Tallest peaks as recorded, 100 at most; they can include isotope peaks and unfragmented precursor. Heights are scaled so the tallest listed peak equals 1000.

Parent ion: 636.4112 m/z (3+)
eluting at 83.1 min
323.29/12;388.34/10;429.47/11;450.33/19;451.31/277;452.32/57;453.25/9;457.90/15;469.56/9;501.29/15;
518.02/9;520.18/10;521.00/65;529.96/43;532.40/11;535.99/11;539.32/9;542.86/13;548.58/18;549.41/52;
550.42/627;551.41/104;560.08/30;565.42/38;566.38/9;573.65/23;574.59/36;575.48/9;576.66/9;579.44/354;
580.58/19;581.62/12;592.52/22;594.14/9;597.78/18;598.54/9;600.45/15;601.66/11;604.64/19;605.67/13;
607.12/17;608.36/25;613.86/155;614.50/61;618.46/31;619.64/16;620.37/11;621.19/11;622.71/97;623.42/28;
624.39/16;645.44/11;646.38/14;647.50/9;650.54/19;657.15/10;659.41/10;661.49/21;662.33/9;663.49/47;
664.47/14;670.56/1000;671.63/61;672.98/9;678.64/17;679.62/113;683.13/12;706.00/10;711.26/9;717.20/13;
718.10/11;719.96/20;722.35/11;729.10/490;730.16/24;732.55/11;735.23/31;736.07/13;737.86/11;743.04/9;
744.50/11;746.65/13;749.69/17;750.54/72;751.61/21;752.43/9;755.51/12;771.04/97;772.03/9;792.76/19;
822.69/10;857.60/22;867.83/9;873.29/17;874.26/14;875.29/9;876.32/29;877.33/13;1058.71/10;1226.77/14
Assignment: (+304.21)-LLVNIGSGVSIVK(+304.21)
Conf.: confident, 99%
Competing matches: none
Mods: a TMTpro tag on the N-terminus and a TMTpro tag on K13; Chemical formula: C75[13C]14H157N17[15N]4O23; Theoretical neutral mass: 1906.2112 Da; Error: +0.3 ppm; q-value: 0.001; Species: Homo sapiens; Observed mass: 1906.212 Da; Termini: one end was not made by the enzyme; Order not fixed by the main ion series: L1-I5, G6-G8
Ions assigned: y1 (451.31); y1 13C (452.32); b8-18^2+ (521.00); b8^2+ (529.96); y2 (550.42); y2 13C (551.41); b9^2+ (579.44); b10-18^2+ (613.86); b10^2+ (622.71); y3 (663.49); y3 13C (664.47); b11-18^2+ (670.56); b11^2+ (679.62); b12^2+ (729.10); y4 (750.54); y4 13C (751.61); b5 (857.60)

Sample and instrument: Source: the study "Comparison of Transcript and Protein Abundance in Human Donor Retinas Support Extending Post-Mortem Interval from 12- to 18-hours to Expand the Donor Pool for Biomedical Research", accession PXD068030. This sample is of Homo sapiens origin. The sample: material: retina (macular punch inferior to fovea); mixed in multiplex: post-mortem interval 12 h and 18 h, 7 donors; fraction: high pH fraction 40% acetonitrile. The protein sample was treated with trypsin for digestion. Mass spectrometer: Orbitrap Eclipse. Fragmentation method: CID. Fragments were measured at unit resolution, so match them within 0.5 m/z.